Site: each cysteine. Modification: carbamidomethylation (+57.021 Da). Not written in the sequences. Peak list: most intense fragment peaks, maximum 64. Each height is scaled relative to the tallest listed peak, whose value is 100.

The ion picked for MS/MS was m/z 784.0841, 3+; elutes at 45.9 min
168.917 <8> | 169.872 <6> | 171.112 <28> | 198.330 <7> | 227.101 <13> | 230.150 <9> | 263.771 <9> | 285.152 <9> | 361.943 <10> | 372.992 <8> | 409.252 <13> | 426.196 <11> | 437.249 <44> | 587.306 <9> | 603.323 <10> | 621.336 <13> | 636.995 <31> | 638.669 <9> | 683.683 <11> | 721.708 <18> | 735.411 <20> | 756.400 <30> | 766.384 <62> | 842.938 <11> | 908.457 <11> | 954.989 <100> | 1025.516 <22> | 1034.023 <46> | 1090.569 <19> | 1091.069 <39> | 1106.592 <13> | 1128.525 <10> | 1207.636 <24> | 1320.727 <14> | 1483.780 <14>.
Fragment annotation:
735.411	y7+
1106.592	y10+ +NKE
1207.636	y11+ +T
1320.727	y12+ +I
1483.780	y13+ +Y
954.989	y17++
1034.023	y19++ +GT
1090.569	y20++ +I
171.112	b2+ +AV
1025.516	y19-NH3++
227.101	internal-PE
426.196	internal-PEAQ
1091.069	y20++ M+1
Proposed peptide: AVIGTPEAQYITNKESGVGFLR (very likely, 90%)
Mods: none; Chemical formula: C105H168N28O33; Calculated monoisotopic mass: 2349.2329 Da; Backbone bonds with an ion: 8 of 21; Neutral mass: 2349.230 Da; Order not shown by the fragments: A1-V2, G4-T5, P6-Q9, N13-E15, S16-R22

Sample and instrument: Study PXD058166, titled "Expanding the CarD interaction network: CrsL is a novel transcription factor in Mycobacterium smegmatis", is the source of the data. Sample organism: Mycolicibacterium smegmatis. Experimental condition: material: cells; genotype: CarD-FLAG; treatment: anhydrotetracycline induction; dose: 1 ng/mL anhydrotetracycline; time: stationary phase (24 h); medium: Middlebrook 7H9 with 0.2% glycerol and 0.05% Tween 80; extract: anti-FLAG immunoprecipitation eluate. Protease: trypsin. The instrument was Orbitrap Fusion Lumos, and the fragmentation method was HCD.